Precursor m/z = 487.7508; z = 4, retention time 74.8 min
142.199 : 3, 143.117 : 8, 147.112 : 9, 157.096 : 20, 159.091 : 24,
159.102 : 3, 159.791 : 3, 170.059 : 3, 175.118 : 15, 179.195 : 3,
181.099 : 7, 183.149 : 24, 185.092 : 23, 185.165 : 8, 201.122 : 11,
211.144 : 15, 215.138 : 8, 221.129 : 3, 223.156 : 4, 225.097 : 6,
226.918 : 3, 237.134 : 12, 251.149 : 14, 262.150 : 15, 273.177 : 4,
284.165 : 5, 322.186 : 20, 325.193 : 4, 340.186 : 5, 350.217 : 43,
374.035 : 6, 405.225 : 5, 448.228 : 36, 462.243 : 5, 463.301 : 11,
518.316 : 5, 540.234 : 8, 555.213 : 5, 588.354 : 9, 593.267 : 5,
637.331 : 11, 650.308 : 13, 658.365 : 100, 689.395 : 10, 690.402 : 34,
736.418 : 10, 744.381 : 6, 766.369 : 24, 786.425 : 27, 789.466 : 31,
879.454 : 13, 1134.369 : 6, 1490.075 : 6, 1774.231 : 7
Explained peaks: 159.091: imm W, 175.118: y1, 183.149: internal PL-CO, 185.165: a2, 211.144: internal PL, 223.156: internal HL-CO, 225.097: internal SH, 237.134: internal VH, 251.149: internal HL, 262.150: y2, 325.193: b5(2+), 350.217: b3, 448.228: y3, 462.243: y7(2+), 463.301: b4, 650.308: y11(2+), 658.365: y5, 736.418: b6, 786.425: y6
Sequence: LVHLWSSDSHQPLWSR
Probability correct: 0.99
Calculated monoisotopic mass: 1946.9751 Da
Error: -0.5 ppm
Intensity explained: 54%
Organism: Homo sapiens
Precursor neutral mass: 1946.974 Da
Stretches of unproven order: L1-H3, S7-S9, P12-L13

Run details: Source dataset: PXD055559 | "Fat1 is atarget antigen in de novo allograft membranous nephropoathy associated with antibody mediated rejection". Sample source (organism): Homo sapiens. The study searched for the target antigen of PLA2R-negative de novo membranous nephropathy in kidney allografts by laser microdissection of glomeruli and mass spectrometry. Glomeruli from de novo membranous nephropathy cases with concurrent antibody-mediated rejection were analysed. The sample: material: kidney allograft glomeruli (laser-microdissected, FFPE). Digest: trypsin. Data were collected on Q Exactive.